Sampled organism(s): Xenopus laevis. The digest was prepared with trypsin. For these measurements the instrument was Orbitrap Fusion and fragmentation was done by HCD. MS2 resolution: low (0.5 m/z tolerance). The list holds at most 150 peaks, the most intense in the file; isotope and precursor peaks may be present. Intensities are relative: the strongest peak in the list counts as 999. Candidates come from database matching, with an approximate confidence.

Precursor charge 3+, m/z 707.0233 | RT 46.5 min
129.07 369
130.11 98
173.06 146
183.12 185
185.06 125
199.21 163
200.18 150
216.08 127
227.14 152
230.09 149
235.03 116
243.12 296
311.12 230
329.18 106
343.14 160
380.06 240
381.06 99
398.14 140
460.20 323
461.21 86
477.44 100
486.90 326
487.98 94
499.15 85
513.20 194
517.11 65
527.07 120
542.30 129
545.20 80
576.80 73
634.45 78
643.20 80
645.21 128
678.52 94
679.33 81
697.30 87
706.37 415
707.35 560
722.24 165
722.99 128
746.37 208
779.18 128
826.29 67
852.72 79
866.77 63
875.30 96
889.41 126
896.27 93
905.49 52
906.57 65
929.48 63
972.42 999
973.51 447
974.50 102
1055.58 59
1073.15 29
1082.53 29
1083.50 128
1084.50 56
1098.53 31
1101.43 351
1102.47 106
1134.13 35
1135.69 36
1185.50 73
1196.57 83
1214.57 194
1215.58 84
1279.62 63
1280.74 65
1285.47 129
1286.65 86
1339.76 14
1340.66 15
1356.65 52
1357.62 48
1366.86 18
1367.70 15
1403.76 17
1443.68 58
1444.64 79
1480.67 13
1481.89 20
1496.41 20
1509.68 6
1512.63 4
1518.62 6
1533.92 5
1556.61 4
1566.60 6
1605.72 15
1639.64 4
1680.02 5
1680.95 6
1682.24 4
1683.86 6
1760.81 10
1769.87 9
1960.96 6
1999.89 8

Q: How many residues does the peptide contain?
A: Residue count: 20.

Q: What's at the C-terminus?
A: Lysine, K.

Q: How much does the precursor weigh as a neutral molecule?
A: By the relation M = (m/z − 1.00728) × 3, M is 2118.048 Da.

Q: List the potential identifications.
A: EAQSFISAAIEPETGKPSEK
Confidence in the match: confident
Other candidates: nothing close

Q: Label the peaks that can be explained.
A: 129.07 is y1-H2O; 173.06 is a2; 183.12 is b2-H2O; 311.12 is b3-H2O; 329.18 is b3; 398.14 is b4-H2O; 460.20 is y4; 461.21 is y4 M+1; 486.90 is y9++; 542.30 is y10-H2O++; 545.20 is b5-H2O; 643.20 is y12++; 645.21 is y6; 678.52 is b13-H2O++ or y13++; 722.24 is y14++; 746.37 is y7; 779.18 is y15++; 852.72 is y16++; 875.30 is y8; 896.27 is y17++; 905.49 is b9; 972.42 is y9; 973.51 is y9 M+1; 1083.50 is y10-H2O; 1101.43 is y10; 1102.47 is y10 M+1; 1196.57 is y11-H2O; 1214.57 is y11; 1215.58 is y11 M+1; 1285.47 is y12; 1286.65 is y12 M+1; 1356.65 is y13; 1357.62 is y13 M+1; 1443.68 is y14

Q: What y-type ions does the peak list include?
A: y4, y6, y7, y8, y9, y10, y11, y12, y13, y14, y15, y16 and y17.

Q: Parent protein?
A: Splicing regulatory glutamine/lysine-rich protein 1 (LOC108707282, A0A1L8HRJ3), residues 301 to 320.